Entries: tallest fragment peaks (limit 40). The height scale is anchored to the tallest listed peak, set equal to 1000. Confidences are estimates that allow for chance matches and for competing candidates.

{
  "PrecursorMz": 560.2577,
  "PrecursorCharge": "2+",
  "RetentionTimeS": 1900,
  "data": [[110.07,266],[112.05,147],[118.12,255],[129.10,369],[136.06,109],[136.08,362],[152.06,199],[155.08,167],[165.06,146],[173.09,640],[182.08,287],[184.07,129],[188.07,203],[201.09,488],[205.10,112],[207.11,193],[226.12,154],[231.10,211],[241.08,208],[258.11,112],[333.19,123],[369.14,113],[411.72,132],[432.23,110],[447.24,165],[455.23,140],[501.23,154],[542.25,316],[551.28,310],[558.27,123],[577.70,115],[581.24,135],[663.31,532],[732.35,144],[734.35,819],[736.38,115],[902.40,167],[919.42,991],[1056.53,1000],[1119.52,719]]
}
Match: AEGQASENKW
Estimated confidence: confident, 99%
Modified residues: none | Molecular formula: C47H70N14O18 | Monoisotopic mass: 1118.4993 Da | Mass error: +1.4 ppm | Explained intensity: 39% | Cleavages seen: 7 of 9 | Species: Homo sapiens | Observed mass: 1118.501 Da
Fragment assignments: 919.42 -> y8 | 734.35 -> y6 | 173.09 -> a2 | 663.31 -> y5 | 201.09 -> b2 | 902.40 -> y8-NH3 | 447.24 -> y3 | 558.27 -> y4-H2O | 333.19 -> y2 | 369.14 -> b4-NH3 | 258.11 -> b3 | 205.10 -> y1

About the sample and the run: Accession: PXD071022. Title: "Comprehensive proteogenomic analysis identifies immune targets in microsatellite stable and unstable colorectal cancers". The sample analysed here came from Homo sapiens. Conditions of this sample: material: primary tumor tissue (sigmoid colon); clinical group: colon adenocarcinoma; extract: HLA class I peptides (W6/32 immunoprecipitation). Data were acquired on peptides that had not been treated with a protease. Measurements were performed with Orbitrap Ascend as the instrument.